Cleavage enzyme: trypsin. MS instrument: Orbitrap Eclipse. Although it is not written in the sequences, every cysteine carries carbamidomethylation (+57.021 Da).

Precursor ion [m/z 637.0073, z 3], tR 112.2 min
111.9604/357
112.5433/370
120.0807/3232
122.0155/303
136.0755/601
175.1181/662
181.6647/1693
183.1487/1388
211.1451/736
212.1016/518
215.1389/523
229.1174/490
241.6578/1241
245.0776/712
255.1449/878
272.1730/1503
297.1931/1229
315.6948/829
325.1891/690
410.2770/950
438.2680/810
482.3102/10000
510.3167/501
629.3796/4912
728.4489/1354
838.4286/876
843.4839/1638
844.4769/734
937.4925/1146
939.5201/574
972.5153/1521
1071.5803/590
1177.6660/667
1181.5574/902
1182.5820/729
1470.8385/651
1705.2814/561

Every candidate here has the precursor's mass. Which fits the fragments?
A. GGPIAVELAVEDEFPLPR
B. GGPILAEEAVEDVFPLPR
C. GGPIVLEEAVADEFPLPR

B fits best.

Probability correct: 0.99
Matched peaks:
120.0807,immonium F
175.1181,y1
183.1487,internal PI-CO
211.1451,internal PI
212.1016,b3
229.1174,internal VE
241.6578,y4^2
245.0776,internal ED
255.1449,y2-NH3
272.1730,y2
297.1931,a4
325.1891,b4
410.2770,a5
438.2680,b5
482.3102,y4
629.3796,y5
728.4489,y6
838.4286,b9
843.4839,y7
937.4925,b10
972.5153,y8
1071.5803,y9
1181.5574,b12